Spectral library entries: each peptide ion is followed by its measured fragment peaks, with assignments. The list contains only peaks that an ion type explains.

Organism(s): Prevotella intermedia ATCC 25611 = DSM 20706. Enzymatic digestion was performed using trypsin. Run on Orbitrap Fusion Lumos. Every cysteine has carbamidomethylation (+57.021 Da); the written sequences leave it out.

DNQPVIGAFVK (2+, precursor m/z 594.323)
  mz 86.096 int 184 ann imm(L/I)
  mz 88.039 int 53 ann a1+
  mz 101.070 int 177 ann imm(Q)
  mz 120.080 int 84 ann imm(F)
  mz 129.102 int 54 ann y1-H2O+
  mz 147.112 int 95 ann y1+
  mz 169.133 int 44 ann internal PV-CO
  mz 185.164 int 39 ann internal VI-CO
  mz 197.128 int 46 ann internal PV
  mz 202.082 int 44 ann a2+
  mz 212.066 int 77 ann b2-H2O+
  mz 213.050 int 87 ann b2-NH3+
  mz 213.159 int 45 ann internal VI
  mz 230.077 int 301 ann b2+
  mz 246.181 int 62 ann y2+
  mz 276.134 int 40 ann internal GAF
  mz 310.211 int 34 ann internal PVI
  mz 325.186 int 34 ann internal QPV
  mz 341.109 int 146 ann b3-NH3+
  mz 358.135 int 128 ann b3+
  mz 375.200 int 40 ann internal GAFV
  mz 393.249 int 82 ann y3+
  mz 415.759 int 53 ann y8++
  mz 438.272 int 53 ann internal QPVI
  mz 464.286 int 49 ann y4+
  mz 521.308 int 282 ann y5+
  mz 585.338 int 134 ann internal PVIGAF
  mz 634.391 int 234 ann y6+
  mz 733.459 int 116 ann y7+
  mz 830.512 int 999 ann y8+
  mz 941.547 int 71 ann y9-NH3+
Confidence: 0.99

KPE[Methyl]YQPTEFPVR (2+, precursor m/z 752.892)
  mz 101.071 int 16 ann imm(Q)
  mz 101.107 int 25 ann a1+
  mz 120.080 int 50 ann imm(F)
  mz 136.075 int 30 ann imm(Y)
  mz 175.119 int 100 ann y1+
  mz 209.128 int 42 ann b2-NH3+
  mz 213.123 int 107 ann internal PE[Methyl]-CO
  mz 226.155 int 139 ann b2+
  mz 241.118 int 208 ann internal PE[Methyl]
  mz 292.129 int 36 ann internal YQ
  mz 351.202 int 208 ann b3-H2O+
  mz 352.185 int 26 ann b3-NH3+
  mz 354.214 int 59 ann y3-NH3+
  mz 369.213 int 84 ann b3+
  mz 371.239 int 74 ann y3+
  mz 404.181 int 127 ann internal PE[Methyl]Y
  mz 421.208 int 34 ann b7-NH3++
  mz 501.283 int 24 ann y4-NH3+
  mz 518.308 int 217 ann y4+
  mz 532.238 int 91 ann internal PE[Methyl]YQ
  mz 532.277 int 98 ann b4+
  mz 643.309 int 44 ann b5-NH3+
  mz 647.350 int 28 ann y5+
  mz 660.335 int 117 ann b5+
  mz 688.845 int 310 ann y11++
  mz 743.888 int 313 ann parent-H2O++
  mz 748.398 int 53 ann y6+
  mz 828.425 int 25 ann y7-NH3+
  mz 845.451 int 999 ann y7+
  mz 956.487 int 92 ann y8-NH3+
  mz 973.509 int 282 ann y8+
  mz 987.472 int 57 ann b8+
  mz 1134.551 int 55 ann b9+
  mz 1136.572 int 521 ann y9+
  mz 1231.609 int 40 ann b10+
  mz 1279.631 int 426 ann y10+
  mz 1330.670 int 37 ann b11+
  mz 1376.681 int 497 ann y11+
Confidence: 0.90

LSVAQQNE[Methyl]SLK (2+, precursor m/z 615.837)
  mz 86.096 int 280 ann imm(L/I)
  mz 101.071 int 49 ann imm(Q)
  mz 129.102 int 340 ann y1-H2O+
  mz 130.086 int 89 ann y1-NH3+
  mz 143.118 int 98 ann internal VA-CO
  mz 147.113 int 223 ann y1+
  mz 159.113 int 129 ann internal SV-CO
  mz 171.113 int 130 ann internal VA
  mz 173.128 int 187 ann a2+
  mz 183.113 int 77 ann b2-H2O+
  mz 187.108 int 61 ann internal SV
  mz 200.103 int 59 ann internal AQ
  mz 201.123 int 356 ann b2+
  mz 258.145 int 73 ann internal SVA
  mz 260.196 int 42 ann y2+
  mz 282.181 int 486 ann b3-H2O+
  mz 300.191 int 90 ann b3+
  mz 347.228 int 94 ann y3+
  mz 371.229 int 55 ann b4+
  mz 386.204 int 49 ann internal SVAQ
  mz 421.722 int 120 ann y7-H2O++
  mz 430.728 int 87 ann y7++
  mz 466.244 int 47 ann y8++
  mz 490.288 int 69 ann y4+
  mz 604.330 int 221 ann y5+
  mz 714.379 int 43 ann y6-H2O+
  mz 715.363 int 109 ann y6-NH3+
  mz 732.388 int 414 ann y6+
  mz 842.434 int 45 ann y7-H2O+
  mz 843.425 int 239 ann y7-NH3+
  mz 860.446 int 392 ann y7+
  mz 914.455 int 85 ann y8-NH3+
  mz 931.484 int 999 ann y8+
  mz 1030.552 int 292 ann y9+
  mz 1117.582 int 240 ann y10+
Confidence: 0.90